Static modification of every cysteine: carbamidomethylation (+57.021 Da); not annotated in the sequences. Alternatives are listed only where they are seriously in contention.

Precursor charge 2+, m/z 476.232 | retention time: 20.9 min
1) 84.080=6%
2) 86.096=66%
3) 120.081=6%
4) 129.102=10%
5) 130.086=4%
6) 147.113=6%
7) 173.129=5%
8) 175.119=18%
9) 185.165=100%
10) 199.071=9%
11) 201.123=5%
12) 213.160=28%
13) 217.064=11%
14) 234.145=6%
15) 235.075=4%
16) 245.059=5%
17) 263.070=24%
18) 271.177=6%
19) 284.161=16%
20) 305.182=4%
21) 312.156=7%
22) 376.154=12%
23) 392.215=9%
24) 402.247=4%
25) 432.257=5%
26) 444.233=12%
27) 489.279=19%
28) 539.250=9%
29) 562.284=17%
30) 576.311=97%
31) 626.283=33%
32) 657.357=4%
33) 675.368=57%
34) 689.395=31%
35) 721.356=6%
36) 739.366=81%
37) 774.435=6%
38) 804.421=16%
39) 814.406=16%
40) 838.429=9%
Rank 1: M[+15.9949]DISSNIR (firm)
Mods: oxidation on M1
Chemical formula: C37H66N12O15S
Calculated mass: 950.4491 Da
Bond coverage: 6 of 7
Source protein: ABC transporter B member 26 (KIW84_023056, A0A9D4YHW5)
Position in protein: 590-597
Organism: Pisum sativum
Neutral mass: 950.449 Da
Order not shown by the fragments: N6-I7
Marked peaks: [(86.096, "imm(L/I)"), (175.119, "y1"), (199.071, "b2-CH4SO"), (235.075, "a2"), (245.059, "b2-H2O"), (263.070, "b2"), (271.177, "y2-NH3"), (312.156, "b3-CH4SO"), (376.154, "b3"), (402.247, "y3"), (444.233, "p-CH4SO++"), (489.279, "y4"), (576.311, "y5"), (689.395, "y6"), (804.421, "y7")]
Apparently also in the isolation window: LVLSM[+15.9949]SASK (2+, m/z 476.26): y1 147.113, b2 213.160, y2 234.145, y3 305.182, y4 392.215, y5 539.250, y6 626.283, y7 739.366

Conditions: Organism of origin: Lathyrus oleraceus. Recorded for this sample: material: chloroplast membrane fraction; extract: sucrose gradient membrane fraction, in-gel tryptic digest. Enzyme used for proteolysis: trypsin. The peptides were measured on Orbitrap Eclipse.